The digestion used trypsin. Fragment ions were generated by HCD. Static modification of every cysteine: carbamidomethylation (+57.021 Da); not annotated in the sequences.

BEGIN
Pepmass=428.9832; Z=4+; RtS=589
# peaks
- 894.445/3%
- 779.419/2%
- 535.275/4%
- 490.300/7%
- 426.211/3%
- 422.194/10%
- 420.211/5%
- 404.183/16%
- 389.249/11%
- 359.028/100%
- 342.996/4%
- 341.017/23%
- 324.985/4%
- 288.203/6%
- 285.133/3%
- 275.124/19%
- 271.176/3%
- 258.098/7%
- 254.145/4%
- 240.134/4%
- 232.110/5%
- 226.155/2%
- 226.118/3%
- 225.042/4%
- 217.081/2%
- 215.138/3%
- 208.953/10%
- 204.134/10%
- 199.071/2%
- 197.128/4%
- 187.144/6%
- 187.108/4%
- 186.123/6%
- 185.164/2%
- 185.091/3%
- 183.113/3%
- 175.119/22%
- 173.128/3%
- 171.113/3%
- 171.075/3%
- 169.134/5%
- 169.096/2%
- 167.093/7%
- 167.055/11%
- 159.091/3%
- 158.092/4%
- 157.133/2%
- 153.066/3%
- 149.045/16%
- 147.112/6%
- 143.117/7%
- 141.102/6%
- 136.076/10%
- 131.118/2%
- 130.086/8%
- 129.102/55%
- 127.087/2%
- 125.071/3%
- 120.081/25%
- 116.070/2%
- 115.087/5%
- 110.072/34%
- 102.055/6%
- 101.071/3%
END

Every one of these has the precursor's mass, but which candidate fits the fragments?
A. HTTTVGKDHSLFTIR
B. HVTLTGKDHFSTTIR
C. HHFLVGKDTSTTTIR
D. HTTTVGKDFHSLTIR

Best fit: C
Count the b and y ions that match: 3 for A, 4 for B, 9 for C and 3 for D.

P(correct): 0.99
Peak assignments:
ion	m/z
y1	175.119
y2	288.203
y3	389.249
y4	490.300
y7	779.419
y8	894.445
b2	275.124
b3	422.194
b4	535.275
y1-NH3	158.092
y2-NH3	271.176
y3-H2O++	186.123
b3-H2O	404.183
imm. H	110.072
imm. F	120.081